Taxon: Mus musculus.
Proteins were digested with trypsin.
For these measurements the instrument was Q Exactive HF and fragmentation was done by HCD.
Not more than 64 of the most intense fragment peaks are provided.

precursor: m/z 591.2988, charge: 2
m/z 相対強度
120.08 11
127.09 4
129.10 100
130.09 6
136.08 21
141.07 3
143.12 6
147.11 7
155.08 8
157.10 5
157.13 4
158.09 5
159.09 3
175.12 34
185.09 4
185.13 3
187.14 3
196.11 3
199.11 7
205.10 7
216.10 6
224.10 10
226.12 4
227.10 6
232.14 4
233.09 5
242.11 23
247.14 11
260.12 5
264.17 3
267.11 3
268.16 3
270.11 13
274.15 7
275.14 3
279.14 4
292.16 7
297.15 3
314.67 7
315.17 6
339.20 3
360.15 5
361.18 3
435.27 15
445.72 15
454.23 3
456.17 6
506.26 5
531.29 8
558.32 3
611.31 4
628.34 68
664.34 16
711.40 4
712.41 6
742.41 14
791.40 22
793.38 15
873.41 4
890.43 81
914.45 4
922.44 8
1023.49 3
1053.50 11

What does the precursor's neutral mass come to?
The m/z less the proton mass (1.00728), all multiplied by 2, is 1180.583 Da.

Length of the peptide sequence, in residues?
It has 9 residues.

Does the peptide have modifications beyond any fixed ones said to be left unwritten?
No, none.

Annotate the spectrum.
120.08,immonium F
136.08,immonium Y
158.09,y1-NH3
175.12,y1
264.17,a2
274.15,b2-H2O
275.14,b2-NH3
292.16,b2
435.27,y3
445.72,y7++
456.17,internal-PEND
664.34,y5
793.38,y6
873.41,y7-NH3
890.43,y7
1053.50,y8

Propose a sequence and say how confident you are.
KYPENDLFR
Chance of being right: 99%

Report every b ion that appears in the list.
b2.

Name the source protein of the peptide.
Lysine-specific demethylase 5A (Kdm5a, Q3UXZ9), residues 774 to 782.

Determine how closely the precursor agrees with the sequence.
Theoretical m/z 591.3011; mass error -3.9 ppm.